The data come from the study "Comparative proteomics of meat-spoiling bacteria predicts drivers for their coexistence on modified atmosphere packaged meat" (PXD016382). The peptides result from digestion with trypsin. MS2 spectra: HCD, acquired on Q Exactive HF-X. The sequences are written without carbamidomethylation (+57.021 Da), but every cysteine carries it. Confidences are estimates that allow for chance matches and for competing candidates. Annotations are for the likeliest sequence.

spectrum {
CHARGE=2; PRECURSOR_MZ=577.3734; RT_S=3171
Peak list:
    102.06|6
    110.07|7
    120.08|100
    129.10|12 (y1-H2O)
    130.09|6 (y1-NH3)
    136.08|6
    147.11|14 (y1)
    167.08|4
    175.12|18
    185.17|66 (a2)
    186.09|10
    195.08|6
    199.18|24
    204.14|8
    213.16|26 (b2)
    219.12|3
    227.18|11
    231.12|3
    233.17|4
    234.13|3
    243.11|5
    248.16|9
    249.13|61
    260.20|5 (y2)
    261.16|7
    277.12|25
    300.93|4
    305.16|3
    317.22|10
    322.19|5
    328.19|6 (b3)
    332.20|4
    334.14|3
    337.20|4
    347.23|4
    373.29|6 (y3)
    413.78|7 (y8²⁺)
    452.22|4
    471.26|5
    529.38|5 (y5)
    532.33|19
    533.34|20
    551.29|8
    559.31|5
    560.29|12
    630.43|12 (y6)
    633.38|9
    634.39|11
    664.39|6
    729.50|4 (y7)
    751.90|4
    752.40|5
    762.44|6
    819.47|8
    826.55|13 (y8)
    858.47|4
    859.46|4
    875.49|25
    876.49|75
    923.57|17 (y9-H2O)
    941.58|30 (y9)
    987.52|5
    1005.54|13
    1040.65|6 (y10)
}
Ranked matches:
1. IVS[Formyl]PVTGVLIK: strong, 90%
Molecular formula: C54H96N12O15
Monoisotopic mass: 1152.7118 Da
Bond coverage: 9 of 10
Protein: PTS glucose transporter subunit IIA (ypqE, A0A1D2KY84)
Protein's organism: Brochothrix thermosphacta
Precursor neutral mass: 1152.732 Da